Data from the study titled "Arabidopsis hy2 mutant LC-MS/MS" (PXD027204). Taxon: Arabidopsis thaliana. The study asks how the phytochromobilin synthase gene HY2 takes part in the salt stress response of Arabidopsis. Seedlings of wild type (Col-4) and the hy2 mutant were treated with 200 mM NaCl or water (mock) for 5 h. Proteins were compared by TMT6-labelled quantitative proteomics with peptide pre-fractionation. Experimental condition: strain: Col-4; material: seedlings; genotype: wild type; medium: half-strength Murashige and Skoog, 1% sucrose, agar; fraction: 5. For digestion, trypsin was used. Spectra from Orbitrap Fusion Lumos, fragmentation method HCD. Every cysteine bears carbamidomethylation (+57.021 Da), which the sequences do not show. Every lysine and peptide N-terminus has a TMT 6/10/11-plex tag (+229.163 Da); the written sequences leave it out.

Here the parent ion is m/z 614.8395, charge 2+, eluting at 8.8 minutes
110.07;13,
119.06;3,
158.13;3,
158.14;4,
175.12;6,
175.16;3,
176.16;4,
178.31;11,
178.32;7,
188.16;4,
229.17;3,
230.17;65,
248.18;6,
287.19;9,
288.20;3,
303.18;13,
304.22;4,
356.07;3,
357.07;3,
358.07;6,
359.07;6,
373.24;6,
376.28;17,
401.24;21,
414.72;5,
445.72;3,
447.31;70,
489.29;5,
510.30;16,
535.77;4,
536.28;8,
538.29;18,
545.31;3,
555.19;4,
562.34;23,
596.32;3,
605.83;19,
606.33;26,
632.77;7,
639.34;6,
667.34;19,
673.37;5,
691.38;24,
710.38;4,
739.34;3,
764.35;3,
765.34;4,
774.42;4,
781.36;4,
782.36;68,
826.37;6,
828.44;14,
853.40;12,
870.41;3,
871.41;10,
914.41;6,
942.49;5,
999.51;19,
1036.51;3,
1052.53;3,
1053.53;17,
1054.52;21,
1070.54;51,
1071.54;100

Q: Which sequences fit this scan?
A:
* GNHEDAK (near certain, 99%)

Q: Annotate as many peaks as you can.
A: imm(H) = 110.07; intact tag = 230.17; b1 = 287.19; a2 = 373.24; y1 = 376.28; b2 = 401.24; y5++ = 414.72; y2 = 447.31; a3 = 510.30; b3 = 538.29; y3-NH3 = 545.31; y3 = 562.34; precursor-H2O++ = 605.83; precursor-NH3++ = 606.33; a4 = 639.34; b4 = 667.34; y4-H2O = 673.37; y4 = 691.38; b5-H2O = 764.35; b5-NH3 = 765.34; b5 = 782.36; y5 = 828.44; b6 = 853.40; y6 = 942.49

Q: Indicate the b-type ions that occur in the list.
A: b1, b2, b3, b4, b5 and b6.

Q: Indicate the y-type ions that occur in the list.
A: y1, y2, y3, y4, y5 and y6.